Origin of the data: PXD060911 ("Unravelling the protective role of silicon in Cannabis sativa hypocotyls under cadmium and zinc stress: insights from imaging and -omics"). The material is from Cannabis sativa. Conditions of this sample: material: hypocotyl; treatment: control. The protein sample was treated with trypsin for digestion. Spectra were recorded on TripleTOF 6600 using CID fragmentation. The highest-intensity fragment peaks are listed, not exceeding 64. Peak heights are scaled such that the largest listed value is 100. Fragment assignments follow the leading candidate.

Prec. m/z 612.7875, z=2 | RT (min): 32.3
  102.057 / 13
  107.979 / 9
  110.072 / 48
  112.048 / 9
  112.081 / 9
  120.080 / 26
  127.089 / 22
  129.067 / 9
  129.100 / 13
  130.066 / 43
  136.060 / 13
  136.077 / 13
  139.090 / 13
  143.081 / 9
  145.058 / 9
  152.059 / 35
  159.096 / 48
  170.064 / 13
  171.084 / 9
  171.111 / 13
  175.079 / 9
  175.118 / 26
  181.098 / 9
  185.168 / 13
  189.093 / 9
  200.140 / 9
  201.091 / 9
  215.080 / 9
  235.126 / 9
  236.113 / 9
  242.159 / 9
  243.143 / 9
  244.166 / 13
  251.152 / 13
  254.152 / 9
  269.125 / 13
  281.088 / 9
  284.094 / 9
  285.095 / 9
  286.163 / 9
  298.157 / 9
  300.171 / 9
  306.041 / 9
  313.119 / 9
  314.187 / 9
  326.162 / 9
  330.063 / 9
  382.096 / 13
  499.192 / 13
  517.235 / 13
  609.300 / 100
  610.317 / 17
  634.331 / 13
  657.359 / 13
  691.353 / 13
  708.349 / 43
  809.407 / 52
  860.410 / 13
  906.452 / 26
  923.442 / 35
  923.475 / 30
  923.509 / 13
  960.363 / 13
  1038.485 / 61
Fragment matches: 136.077 (immonium Y) | 175.118 (y1) | 499.192 (b4-H2O) | 609.300 (y5) | 691.353 (y6-NH3) | 708.349 (y6) | 809.407 (y7) | 923.442 (y8) | 1038.485 (y9)
Possible sequences:
1. WDNTVAEYAR | 98%
Modified residues: none; Matched intensity: 32%; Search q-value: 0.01; Observed mass: 1223.560 Da; Order not shown by the fragments: A6-A9